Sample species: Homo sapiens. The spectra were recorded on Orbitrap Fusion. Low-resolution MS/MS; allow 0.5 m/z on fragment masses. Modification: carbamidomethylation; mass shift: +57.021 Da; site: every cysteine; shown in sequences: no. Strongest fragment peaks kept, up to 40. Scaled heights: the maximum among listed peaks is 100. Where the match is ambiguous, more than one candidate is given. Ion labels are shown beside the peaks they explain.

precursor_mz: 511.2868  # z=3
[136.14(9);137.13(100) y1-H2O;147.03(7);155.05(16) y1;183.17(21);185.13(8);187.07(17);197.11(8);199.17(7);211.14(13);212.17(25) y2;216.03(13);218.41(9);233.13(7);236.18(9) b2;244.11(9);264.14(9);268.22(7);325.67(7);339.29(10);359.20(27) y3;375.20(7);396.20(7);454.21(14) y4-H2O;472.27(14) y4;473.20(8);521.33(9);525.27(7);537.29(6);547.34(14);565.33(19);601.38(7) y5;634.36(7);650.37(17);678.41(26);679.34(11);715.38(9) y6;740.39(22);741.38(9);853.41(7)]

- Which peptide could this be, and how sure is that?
  VK[Label:13C(6)15N(2)]PLQDQNELFGK[Label:13C(6)15N(2)]
How sure: confident

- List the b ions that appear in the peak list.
  b2.

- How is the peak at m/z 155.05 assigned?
  Identity of m/z 155.05: y1 - the last residue (K), charge 1+.

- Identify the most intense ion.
  The peak at m/z 137.13 is y1-H2O: the last residue (K), charge 1+ after loss of water.

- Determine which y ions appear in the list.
  y1, y2, y3, y4, y5 and y6.